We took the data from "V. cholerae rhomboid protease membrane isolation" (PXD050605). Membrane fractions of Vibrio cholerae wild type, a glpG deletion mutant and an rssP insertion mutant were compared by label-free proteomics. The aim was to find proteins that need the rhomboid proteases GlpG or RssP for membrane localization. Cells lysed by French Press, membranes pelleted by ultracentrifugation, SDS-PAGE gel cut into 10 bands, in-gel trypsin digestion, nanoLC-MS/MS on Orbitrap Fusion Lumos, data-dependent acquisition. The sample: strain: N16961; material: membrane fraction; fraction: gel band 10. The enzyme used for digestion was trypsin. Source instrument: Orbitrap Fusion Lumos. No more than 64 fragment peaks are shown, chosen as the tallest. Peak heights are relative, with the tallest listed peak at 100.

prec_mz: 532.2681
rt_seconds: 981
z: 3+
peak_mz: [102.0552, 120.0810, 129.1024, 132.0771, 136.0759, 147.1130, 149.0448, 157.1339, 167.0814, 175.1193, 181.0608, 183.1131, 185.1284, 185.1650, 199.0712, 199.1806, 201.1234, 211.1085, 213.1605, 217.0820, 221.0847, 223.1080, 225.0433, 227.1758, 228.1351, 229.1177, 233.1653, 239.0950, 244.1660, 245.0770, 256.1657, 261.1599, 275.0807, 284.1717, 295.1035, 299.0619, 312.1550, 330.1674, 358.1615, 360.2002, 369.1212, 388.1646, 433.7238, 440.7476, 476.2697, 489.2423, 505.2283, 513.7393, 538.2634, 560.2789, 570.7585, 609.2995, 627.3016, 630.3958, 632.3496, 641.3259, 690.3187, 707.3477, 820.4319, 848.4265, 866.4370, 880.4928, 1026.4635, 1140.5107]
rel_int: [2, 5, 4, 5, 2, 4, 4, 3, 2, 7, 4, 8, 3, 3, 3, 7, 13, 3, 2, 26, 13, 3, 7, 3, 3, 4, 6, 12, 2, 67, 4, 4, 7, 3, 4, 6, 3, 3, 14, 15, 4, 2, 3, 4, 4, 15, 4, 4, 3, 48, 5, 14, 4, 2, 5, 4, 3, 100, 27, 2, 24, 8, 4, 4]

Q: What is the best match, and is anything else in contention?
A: EVIINC[+57.0215]PQDIEHK, 0.99

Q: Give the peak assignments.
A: 147.1130 (y1), 284.1717 (y2), 641.3259 (y5), 866.4370 (y7), 433.7238 (y7²⁺), 1026.4635 (y8), 513.7393 (y8²⁺), 1140.5107 (y9), 570.7585 (y9²⁺), 627.3016 (y10²⁺), 229.1177 (b2), 129.1024 (y1-H2O), 848.4265 (y7-H2O), 505.2283 (y8-NH3²⁺), 211.1085 (b2-H2O), 102.0552 (a1), 201.1234 (a2)
Probable second peptide in the scan: DEIFAEGQR (2+), giving 175.1193 (y1), 245.0770 (b2), 358.1615 (b3), 360.2002 (y3), 489.2423 (y4), 560.2789 (y5), 707.3477 (y6), 820.4319 (y7)